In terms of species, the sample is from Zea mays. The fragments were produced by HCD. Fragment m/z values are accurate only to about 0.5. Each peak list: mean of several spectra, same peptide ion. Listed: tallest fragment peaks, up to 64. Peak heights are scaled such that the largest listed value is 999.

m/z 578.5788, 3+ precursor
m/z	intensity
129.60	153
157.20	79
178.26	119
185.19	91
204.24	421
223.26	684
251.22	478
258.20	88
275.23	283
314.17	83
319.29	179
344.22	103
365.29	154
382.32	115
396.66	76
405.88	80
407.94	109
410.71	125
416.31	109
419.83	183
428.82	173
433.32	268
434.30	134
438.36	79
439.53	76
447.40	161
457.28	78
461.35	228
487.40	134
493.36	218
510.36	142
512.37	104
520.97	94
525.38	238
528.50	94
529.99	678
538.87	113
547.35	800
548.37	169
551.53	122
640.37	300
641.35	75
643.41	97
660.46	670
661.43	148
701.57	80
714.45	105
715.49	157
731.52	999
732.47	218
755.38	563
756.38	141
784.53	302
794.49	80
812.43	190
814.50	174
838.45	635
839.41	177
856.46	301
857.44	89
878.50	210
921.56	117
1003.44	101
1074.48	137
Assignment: HIGGC[+57.0215]DDTM[+15.9949]ALNNDGK 0.99
Modified residues: carbamidomethylation on C5 and oxidation on M9
Elemental formula: C67H108N22O28S2
Monoisotopic mass: 1732.7145 Da
Backbone bonds with an ion: 13 of 15
Residues whose order the peaks leave open: H1-I2
Ions assigned:
129.60	153	?
157.20	79	?
178.26	119	?
185.19	91	?
204.24	421	y2
223.26	684	a2
251.22	478	b2
258.20	88	?
275.23	283	?
314.17	83	?
319.29	179	y3
344.22	103	?
365.29	154	b4
382.32	115	?
396.66	76	?
405.88	80	?
407.94	109	?
410.71	125	?
416.31	109	y4-NH3
419.83	183	b8-H2O^2
428.82	173	b8^2
433.32	268	y4
434.30	134	?
438.36	79	?
439.53	76	?
447.40	161	?
457.28	78	?
461.35	228	?
487.40	134	?
493.36	218	b9-H2O^2
510.36	142	?
512.37	104	?
520.97	94	?
525.38	238	b5
528.50	94	?
529.99	678	?
538.87	113	y10-H2O^2
547.35	800	y5
548.37	169	y5+i
551.53	122	?
640.37	300	b6
641.35	75	b6+i
643.41	97	y6-NH3
660.46	670	y6
661.43	148	y6+i
701.57	80	?
714.45	105	?
715.49	157	?
731.52	999	y7
732.47	218	y7+i
755.38	563	b7
756.38	141	b7+i
784.53	302	?
794.49	80	b15^2
812.43	190	?
814.50	174	?
838.45	635	b8-H2O
839.41	177	b8-H2O+i
856.46	301	b8
857.44	89	b8+i
878.50	210	y8
921.56	117	?
1003.44	101	b9
1074.48	137	b10